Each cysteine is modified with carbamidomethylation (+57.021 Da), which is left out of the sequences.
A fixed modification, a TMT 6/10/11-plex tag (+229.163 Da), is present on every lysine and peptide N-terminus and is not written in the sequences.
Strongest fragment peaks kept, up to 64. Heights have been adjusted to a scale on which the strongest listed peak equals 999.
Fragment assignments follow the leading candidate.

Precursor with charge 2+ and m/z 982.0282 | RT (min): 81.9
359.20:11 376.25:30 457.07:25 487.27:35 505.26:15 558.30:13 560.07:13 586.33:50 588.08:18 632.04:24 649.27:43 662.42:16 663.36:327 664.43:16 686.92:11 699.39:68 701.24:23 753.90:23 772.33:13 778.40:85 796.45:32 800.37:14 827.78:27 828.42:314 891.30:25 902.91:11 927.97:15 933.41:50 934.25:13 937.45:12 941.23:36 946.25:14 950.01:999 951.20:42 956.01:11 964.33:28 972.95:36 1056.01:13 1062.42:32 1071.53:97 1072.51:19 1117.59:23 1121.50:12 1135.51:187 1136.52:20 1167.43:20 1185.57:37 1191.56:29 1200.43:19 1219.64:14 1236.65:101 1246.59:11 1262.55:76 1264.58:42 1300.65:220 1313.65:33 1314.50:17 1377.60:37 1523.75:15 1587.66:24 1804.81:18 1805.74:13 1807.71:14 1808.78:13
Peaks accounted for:
ion	m/z
y1	376.25
y2	505.26
b3	586.33
y4	663.36
y4 M+1	664.43
b4	699.39
y5	778.40
b5	828.42
precursor-H2O^2+	972.95
y8-H2O	1117.59
y8	1135.51
y8 M+1	1136.52
b8	1185.57
y9	1264.58
b9	1300.65
y10	1377.60
b12	1587.66
Candidate: EQVLEPM[+15.9949]LN[+0.9840]GTEK
Probability correct: 0.98
Lower-ranked matches: -
Chemical formula: C79[13C]8H145N17[15N]2O29S | Backbone bonds with an ion: 7 of 12 | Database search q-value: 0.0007 | Protein match: DNA topoisomerase 2-alpha (TOP2A, P11388) | Location: 937-949 | Neutral mass: 1962.042 Da | Stretches of unproven order: E1-V3, P6-L8, G10-T11

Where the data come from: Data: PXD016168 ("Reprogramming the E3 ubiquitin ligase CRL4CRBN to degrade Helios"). Sample organism: Homo sapiens. Conditions of this sample: run type: fraction series; strain: Jurkat; material: cells; health: T-cell acute lymphoblastic leukemia cell line; time: 4 hours; tmt channels: vehicle (DMSO) x3, ALV1 1 µM, ALV2 1 µM; fraction: 1. Digested with trypsin. Mass spectrometer: Orbitrap Fusion Lumos. Fragmentation method: CID. Low-resolution MS/MS; allow 0.5 m/z on fragment masses.